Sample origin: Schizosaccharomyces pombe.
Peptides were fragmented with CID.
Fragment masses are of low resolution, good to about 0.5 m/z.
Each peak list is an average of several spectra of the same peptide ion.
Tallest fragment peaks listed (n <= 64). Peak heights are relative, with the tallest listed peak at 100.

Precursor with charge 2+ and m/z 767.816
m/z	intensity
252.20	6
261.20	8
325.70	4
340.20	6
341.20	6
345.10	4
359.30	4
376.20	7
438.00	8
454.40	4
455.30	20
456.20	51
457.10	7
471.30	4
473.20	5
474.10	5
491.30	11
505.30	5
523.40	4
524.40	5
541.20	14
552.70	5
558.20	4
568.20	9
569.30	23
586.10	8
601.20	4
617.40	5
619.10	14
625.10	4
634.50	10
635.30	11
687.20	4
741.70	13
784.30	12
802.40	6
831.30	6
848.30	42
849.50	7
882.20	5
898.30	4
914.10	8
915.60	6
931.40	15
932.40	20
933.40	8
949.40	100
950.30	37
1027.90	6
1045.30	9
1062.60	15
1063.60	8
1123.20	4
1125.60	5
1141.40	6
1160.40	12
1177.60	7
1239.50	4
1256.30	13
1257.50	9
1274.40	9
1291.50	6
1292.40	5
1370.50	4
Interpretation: QDNDITDNQDDNK
Confidence: confident
Formula: C58H91N19O30
Calculated monoisotopic mass: 1533.6179 Da
Bonds covered: 10 of 12
Taxon: Schizosaccharomyces pombe
Residues whose order the peaks leave open: Q1-D2, N12-K13
Matched peaks:
261.20  y2
340.20  b3-H2O
376.20  y3
455.30  b4-H2O
456.20  b4-NH3
457.10  b4-NH3 iso1
491.30  y4
558.20  a5
568.20  b5-H2O
569.30  b5-NH3
586.10  b5
601.20  y5-H2O
619.10  y5
687.20  b6
784.30  b7-H2O
802.40  b7
831.30  y7-NH3
848.30  y7
898.30  b8-H2O
931.40  y8-H2O
932.40  y8-NH3
933.40  y8-NH3 iso1
949.40  y8
950.30  y8 iso1
1045.30  y9-NH3
1062.60  y9
1063.60  y9 iso1
1141.40  b10-H2O
1160.40  y10-NH3
1177.60  y10
1256.30  b11-H2O
1274.40  b11
1291.50  y11
1292.40  y11 iso1
1370.50  b12-H2O